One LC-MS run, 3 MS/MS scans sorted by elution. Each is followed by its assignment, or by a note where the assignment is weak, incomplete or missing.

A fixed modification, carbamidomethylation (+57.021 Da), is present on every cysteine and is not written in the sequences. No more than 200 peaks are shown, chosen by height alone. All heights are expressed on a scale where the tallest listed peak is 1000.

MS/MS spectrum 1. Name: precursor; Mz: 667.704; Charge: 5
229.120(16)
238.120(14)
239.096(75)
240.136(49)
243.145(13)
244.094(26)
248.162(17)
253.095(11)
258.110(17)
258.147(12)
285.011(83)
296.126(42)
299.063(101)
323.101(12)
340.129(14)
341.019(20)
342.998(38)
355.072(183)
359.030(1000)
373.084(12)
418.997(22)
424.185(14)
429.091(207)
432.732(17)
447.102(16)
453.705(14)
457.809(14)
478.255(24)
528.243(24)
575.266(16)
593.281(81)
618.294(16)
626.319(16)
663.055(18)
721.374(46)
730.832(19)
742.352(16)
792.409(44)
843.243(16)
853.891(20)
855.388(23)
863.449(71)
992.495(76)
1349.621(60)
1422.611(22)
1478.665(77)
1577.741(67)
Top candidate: unidentified
Observed mass: 3333.484 Da

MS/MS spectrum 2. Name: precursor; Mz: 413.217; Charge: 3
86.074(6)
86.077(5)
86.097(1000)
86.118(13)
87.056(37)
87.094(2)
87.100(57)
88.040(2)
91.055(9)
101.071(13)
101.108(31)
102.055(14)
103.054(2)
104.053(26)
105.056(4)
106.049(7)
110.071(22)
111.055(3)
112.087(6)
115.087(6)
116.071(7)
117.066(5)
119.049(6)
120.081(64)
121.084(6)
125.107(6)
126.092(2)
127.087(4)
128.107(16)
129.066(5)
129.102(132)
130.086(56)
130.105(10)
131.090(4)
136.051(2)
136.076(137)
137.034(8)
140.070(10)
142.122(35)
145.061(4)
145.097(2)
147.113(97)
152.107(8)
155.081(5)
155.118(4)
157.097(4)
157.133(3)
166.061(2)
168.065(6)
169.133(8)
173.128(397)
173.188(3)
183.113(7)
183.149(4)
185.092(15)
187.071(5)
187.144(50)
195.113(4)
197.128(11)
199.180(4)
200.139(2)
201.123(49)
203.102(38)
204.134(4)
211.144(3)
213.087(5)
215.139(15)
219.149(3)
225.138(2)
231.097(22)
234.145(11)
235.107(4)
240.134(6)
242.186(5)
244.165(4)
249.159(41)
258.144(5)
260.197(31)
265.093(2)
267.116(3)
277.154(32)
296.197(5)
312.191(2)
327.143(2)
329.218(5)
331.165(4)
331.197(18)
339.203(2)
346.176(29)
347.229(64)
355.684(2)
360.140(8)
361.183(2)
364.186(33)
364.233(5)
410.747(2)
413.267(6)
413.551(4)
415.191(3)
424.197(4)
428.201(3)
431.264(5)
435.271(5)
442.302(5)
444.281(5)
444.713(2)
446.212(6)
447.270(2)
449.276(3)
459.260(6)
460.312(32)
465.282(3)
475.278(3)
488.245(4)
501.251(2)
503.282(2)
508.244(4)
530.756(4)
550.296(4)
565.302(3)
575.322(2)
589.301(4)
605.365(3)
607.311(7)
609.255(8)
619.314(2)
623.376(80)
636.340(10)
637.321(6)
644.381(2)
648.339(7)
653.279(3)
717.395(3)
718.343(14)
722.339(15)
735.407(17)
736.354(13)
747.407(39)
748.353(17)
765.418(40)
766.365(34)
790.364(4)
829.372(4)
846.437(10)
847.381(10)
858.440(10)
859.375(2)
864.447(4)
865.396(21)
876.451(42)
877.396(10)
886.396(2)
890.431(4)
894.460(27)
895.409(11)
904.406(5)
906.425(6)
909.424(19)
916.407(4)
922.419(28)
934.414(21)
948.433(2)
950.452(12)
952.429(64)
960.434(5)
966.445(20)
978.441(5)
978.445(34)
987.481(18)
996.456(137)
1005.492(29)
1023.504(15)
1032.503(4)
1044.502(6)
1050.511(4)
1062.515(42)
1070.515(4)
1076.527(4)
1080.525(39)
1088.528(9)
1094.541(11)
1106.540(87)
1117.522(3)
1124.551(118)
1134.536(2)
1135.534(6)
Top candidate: unknown
Observed mass: 1236.629 Da

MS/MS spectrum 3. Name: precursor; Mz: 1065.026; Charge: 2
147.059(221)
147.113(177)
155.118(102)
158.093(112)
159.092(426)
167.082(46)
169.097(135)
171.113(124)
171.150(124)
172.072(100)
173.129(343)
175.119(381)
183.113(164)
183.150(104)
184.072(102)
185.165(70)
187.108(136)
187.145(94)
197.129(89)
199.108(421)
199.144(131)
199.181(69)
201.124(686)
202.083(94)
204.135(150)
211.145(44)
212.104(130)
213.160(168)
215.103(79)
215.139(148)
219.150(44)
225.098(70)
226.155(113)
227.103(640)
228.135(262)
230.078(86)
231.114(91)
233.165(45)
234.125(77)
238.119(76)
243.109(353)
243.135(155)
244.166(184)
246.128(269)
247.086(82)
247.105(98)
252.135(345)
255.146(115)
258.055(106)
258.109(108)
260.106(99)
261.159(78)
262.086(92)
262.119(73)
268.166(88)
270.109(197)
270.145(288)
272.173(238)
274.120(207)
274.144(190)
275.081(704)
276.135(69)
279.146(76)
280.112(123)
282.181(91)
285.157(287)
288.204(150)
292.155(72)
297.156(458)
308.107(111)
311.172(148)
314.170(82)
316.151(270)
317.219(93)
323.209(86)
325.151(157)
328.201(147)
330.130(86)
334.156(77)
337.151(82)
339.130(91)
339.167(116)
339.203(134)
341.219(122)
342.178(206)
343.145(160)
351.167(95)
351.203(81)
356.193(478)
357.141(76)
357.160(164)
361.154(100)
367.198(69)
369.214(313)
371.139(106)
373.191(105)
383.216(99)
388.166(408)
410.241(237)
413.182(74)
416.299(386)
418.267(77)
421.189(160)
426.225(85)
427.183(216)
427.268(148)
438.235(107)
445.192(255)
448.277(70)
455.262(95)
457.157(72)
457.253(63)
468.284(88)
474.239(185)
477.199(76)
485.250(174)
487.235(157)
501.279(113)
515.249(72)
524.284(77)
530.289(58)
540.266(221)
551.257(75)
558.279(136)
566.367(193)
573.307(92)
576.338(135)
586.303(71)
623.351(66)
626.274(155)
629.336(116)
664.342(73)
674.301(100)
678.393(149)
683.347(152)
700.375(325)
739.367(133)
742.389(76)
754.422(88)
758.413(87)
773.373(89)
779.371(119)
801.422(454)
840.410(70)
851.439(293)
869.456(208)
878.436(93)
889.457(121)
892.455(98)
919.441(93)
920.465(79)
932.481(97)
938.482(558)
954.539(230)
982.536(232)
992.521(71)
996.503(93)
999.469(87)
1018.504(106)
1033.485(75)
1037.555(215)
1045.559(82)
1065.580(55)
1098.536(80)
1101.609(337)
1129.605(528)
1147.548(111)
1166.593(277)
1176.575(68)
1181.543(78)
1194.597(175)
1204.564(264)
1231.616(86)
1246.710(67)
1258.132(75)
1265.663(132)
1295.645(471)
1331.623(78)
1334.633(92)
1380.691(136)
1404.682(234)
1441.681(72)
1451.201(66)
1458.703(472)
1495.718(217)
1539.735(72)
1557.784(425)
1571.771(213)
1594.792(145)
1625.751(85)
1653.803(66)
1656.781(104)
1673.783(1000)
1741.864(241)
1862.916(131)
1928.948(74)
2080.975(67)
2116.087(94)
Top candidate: SLDELLYTCLQDFDLRK
Estimated confidence: probable
Calculated monoisotopic mass: 2128.0511 Da | Protein match: ATP-dependent RNA helicase DDX60, putative (PF3D7_0903400, Q8I3B4) | Observed mass: 2128.037 Da
Ion assignments:
201.124,b2
1458.703,y11
1295.645,y10
416.299,y3
173.129,a2
316.151,b3
445.192,b4
540.266,b5-H2O
427.183,b4-H2O
147.113,y1
1194.597,y9
183.113,b2-H2O
678.393,y5
558.279,b5
1928.948,y15
1441.681,y11-NH3
1176.575,y9-H2O

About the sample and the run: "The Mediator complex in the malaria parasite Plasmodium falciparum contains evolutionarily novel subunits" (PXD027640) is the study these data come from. The sample derives from Plasmodium falciparum 3D7. Sample conditions: strain: 3D7; genotype: PfMed31 HA-tagged; treatment: bait: PfMed31-HA. Digestion of the proteins employed trypsin. MS/MS acquired on Q Exactive.